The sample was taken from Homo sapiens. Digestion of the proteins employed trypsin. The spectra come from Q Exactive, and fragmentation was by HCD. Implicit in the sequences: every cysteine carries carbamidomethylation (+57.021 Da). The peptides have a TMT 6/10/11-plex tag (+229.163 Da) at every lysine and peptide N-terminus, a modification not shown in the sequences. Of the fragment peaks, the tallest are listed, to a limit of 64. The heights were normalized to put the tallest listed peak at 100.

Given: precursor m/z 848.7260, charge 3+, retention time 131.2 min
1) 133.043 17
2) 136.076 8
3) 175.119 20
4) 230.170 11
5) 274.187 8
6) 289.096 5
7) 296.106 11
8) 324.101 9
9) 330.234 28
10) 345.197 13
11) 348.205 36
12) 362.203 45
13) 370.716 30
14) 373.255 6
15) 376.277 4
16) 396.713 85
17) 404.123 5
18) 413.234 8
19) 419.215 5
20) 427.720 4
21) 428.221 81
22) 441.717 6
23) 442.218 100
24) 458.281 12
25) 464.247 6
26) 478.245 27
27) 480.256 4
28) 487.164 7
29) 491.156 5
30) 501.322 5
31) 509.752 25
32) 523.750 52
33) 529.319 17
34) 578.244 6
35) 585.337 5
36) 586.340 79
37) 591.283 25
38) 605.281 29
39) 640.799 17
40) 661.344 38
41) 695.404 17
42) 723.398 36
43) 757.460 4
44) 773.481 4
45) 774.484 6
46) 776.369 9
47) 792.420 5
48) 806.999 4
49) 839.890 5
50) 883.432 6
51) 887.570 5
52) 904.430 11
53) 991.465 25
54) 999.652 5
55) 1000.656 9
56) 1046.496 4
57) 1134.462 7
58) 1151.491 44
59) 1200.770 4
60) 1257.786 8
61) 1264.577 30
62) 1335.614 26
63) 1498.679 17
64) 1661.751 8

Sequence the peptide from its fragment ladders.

Neutral mass 2543.156 Da (precursor m/z 848.7260, 3+).

From the C-terminus, the y series, with water plus one proton (19.018) as its origin:
y1 175.119: +156.101 = R
y2 274.187: +99.068 = V
y3 373.255: +99.068 = V
y5 661.344: +288.089 = maybe C(+57.02) + Q; order not shown
y6 776.369: +115.025 = D
y7 904.430: +128.061 = Q
y8 991.465: +87.035 = S
y9 1151.491: +160.026 = C(+57.02)
y10 1264.577: +113.086 = L/I
y11 1335.614: +71.037 = A
y12 1498.679: +163.065 = Y
y13 1661.751: +163.072 = Y
Subtract the last y ion from the whole peptide (MH+): 882.41 = residues left unassigned

b ladder, read from the N-terminal end, beginning with a proton (1.007):
b1 345.197: +344.190 = D with the terminal +229.16
b2 458.281: +113.084 = L/I
b3 529.319: +71.038 = A
b4 586.340: +57.021 = G
b5 723.398: +137.058 = H
b6 883.432: +160.034 = C(+57.02)
b7 1046.496: +163.064 = Y

These singly charged ions give only part of the sequence: DLAGHCYYALCSQD[288.089 Da]VVR. L is written for L/I.

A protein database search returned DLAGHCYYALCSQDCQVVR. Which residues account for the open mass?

C[+57.0215]Q accounts for the 288.089 gap (calc. 288.089).
Total: 2543.156 Da calculated, 2543.156 Da from the precursor.

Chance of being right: 0.99
Fragment ions: 175.119 is y1, 274.187 is y2, 373.255 is y3, 661.344 is y5, 776.369 is y6, 904.430 is y7, 991.465 is y8, 1151.491 is y9, 1264.577 is y10, 1335.614 is y11, 1498.679 is y12, 1661.751 is y13, 345.197 is b1, 458.281 is b2, 529.319 is b3, 586.340 is b4, 723.398 is b5, 362.203 is b5++, 883.432 is b6, 442.218 is b6++, 1046.496 is b7, 523.750 is b7++, 605.281 is b8++, 640.799 is b9++, 1134.462 is y9-NH3, 695.404 is a5, 289.096 is internal CQ, 296.106 is internal CY-CO, 324.101 is internal CY, 404.123 is internal QDC, 487.164 is internal CYY, 491.156 is internal CSQD, 133.043 is imm C(cam), 136.076 is imm Y, 230.170 is whole tag